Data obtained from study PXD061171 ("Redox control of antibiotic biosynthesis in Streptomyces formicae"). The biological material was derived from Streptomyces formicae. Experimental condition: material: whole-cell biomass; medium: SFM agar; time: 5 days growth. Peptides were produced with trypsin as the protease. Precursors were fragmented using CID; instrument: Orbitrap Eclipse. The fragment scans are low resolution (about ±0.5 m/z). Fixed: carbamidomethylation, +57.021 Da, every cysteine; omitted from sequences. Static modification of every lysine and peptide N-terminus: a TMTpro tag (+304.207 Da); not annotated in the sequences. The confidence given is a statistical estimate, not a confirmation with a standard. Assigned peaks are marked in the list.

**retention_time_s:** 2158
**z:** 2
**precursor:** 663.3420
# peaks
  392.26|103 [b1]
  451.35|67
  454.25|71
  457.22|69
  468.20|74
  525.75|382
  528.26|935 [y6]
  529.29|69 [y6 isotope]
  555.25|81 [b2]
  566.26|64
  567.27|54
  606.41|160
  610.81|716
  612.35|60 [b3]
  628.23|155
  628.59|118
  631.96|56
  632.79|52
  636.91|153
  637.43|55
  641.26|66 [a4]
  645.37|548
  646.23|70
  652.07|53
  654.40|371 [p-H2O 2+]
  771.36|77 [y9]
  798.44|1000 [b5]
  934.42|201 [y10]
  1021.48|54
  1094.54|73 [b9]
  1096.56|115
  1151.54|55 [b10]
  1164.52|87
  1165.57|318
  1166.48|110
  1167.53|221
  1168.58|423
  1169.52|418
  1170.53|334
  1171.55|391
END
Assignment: SYGGEPGAAGR (99%)
Chemical formula: C50[13C]7H89N15[15N]2O19
Precursor mass error: -0.1 ppm
Cleavages seen: 6 of 10
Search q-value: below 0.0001
Taxon: Streptomyces formicae
Order not fixed by the main ion series: G4-E5, P6-A9